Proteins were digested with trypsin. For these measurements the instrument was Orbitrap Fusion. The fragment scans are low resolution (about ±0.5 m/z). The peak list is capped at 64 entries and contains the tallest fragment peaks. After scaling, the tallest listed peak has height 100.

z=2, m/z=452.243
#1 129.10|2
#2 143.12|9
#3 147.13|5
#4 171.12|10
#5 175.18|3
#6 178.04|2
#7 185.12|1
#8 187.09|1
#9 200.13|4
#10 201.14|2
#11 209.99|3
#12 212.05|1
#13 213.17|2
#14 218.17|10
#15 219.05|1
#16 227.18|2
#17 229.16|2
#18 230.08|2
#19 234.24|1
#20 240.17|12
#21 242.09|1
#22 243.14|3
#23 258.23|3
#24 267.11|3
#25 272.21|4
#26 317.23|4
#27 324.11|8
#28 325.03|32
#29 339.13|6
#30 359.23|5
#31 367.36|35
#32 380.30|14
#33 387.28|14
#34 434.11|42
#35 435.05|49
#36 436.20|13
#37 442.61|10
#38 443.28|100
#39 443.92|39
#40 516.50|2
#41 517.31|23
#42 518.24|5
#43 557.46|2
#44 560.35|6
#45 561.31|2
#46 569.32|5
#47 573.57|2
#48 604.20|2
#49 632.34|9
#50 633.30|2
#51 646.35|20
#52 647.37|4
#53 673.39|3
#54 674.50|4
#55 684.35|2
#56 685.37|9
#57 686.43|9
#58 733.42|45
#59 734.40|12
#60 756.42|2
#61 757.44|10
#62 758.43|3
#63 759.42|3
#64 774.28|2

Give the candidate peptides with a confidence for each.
{"EKEEAVAK": "99%"}

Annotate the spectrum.
- 147.13: y1
- 200.13: y2-H2O
- 218.17: y2
- 240.17: b2-H2O
- 258.23: b2
- 317.23: y3
- 359.23: a3
- 387.28: b3
- 443.28: p-H2O^2
- 517.31: y5
- 518.24: y5+i
- 569.32: b5-H2O
- 646.35: y6
- 647.37: y6+i
- 686.43: b6
- 756.42: y7-H2O
- 757.44: b7
- 758.43: b7+i

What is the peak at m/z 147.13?
The ion y1 gives the peak at m/z 147.13; it corresponds to the last residue (K), charge 1+.